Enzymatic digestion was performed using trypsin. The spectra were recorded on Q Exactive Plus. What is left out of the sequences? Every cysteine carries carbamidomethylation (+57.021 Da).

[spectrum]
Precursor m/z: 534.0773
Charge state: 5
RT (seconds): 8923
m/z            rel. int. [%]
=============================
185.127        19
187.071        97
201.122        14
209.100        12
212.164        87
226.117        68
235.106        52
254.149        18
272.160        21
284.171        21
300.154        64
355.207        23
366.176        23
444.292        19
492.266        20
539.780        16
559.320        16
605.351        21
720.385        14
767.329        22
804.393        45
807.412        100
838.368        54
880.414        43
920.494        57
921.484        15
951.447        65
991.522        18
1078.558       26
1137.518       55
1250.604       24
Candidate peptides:
1. DALASAAGHLDDLPGALSALSDLHAHK 99%
Precursor mass error: +1.5 ppm | Bond coverage: 13 of 26 | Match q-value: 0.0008 | Neutral mass: 2665.350 Da | Termini: one end was not made by the enzyme | Order not fixed by the main ion series: D1-A2, A4-D12, P14-L17, H26-K27
Fragment assignments: 807.412 (y7) | 187.071 (b2) | 226.117 (internal PGA) | 300.154 (b3) | 920.494 (y8) | 1137.518 (b12) | 1078.558 (y10) | 1250.604 (b13) | 355.207 (y3) | 366.176 (internal HLD) | 284.171 (y2) | 605.351 (y5) | 272.160 (a3) | 492.266 (y4) | 185.127 (internal AL) | 991.522 (y9) | 539.780 (y10^2) | 921.484 (b20-H2O^2) | 201.122 (internal LS) | 720.385 (y6)